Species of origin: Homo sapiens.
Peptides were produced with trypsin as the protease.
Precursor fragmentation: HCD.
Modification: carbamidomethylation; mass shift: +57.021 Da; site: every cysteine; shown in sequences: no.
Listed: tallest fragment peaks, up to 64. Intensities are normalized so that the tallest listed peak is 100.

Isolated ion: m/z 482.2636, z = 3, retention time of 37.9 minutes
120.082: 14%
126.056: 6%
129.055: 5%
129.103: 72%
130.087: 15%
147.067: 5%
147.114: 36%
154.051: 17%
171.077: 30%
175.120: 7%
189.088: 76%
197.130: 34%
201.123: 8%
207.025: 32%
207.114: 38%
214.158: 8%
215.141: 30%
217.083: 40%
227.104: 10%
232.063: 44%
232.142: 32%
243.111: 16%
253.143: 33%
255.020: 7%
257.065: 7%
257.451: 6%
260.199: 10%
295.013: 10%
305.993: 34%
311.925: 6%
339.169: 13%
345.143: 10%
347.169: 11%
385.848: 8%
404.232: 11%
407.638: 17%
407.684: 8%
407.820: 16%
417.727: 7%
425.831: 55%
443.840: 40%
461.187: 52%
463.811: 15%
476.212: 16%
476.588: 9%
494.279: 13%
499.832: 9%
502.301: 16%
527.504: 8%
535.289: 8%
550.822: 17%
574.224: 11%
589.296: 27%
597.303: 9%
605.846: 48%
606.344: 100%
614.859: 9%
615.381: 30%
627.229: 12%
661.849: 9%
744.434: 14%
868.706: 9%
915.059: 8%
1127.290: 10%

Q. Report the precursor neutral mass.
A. Using (m/z − 1.00728) × 3, the mass is 1443.769 Da.

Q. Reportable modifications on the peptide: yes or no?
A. Yep: deamidation on N5.

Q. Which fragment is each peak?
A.
* 129.103 = y1-H2O
* 130.087 = y1-NH3
* 147.114 = y1
* 189.088 = a2
* 217.083 = b2
* 260.199 = y2
* 345.143 = b3
* 476.588 = parent-NH3^3
* 494.279 = y8^2
* 502.301 = y4
* 550.822 = y9^2
* 605.846 = y10-H2O^2
* 606.344 = y10-NH3^2
* 614.859 = y10^2
* 615.381 = y5
* 744.434 = y6

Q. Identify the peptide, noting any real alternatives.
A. SEQLN(deam)KEINQLK
Confidence: 99%

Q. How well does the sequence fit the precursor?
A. Against the calculated m/z of 482.2596, the error is +8.3 ppm.

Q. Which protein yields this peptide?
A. Guanylate-binding protein 4 (GBP4, Q96PP9), residues 583 to 594.

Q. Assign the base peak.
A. The signal at m/z 606.344 is annotated y10-NH3^2: the last 10 residues (QLNKEINQLK), charge 2+ after loss of ammonia.

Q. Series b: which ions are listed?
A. b2 and b3.